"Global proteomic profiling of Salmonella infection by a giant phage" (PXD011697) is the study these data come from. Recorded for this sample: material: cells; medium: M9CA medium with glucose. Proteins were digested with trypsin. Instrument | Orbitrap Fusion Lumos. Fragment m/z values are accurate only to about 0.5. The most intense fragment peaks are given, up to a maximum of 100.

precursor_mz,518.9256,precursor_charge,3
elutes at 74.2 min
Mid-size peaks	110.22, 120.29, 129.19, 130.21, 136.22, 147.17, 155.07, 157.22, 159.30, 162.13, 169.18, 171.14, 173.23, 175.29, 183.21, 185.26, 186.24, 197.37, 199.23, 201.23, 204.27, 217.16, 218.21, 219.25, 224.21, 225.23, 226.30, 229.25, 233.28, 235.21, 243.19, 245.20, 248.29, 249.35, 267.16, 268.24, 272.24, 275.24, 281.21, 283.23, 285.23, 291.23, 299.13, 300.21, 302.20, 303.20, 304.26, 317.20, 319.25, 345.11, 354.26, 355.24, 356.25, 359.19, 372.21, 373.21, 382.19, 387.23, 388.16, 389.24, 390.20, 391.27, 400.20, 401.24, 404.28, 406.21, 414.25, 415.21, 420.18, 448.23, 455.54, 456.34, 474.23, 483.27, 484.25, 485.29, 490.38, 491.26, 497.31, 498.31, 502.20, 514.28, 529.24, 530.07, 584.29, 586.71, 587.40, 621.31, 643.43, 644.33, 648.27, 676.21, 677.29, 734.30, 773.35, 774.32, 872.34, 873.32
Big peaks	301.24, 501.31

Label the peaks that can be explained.
imm(H) 110.22
imm(F) 120.29
y_1-H2O 129.19
y_1 147.17
a_2 171.14
b_2 199.23
y_2 204.27
y_5^2 249.35
y_3-H2O 283.23
y_3 301.24
y_4 400.20
y_4 isotope 401.24
y_5 497.31
y_9^2 529.24
y_10^2 586.71
y_11^2 643.43
b_12^2 676.21
y_7 773.35
y_7 isotope 774.32

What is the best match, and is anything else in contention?
[Gln->pyro-Glu]-QSALDFHEFPVPGK (confidence 0.99)

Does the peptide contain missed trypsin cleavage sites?
Missed sites: 0.

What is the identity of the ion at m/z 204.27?
mz=204.27; ion=y_2; description=the last 2 residues (GK), charge 1+

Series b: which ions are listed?
b2 and b12.

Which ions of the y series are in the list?
y1, y2, y3, y4, y5, y7, y9, y10 and y11.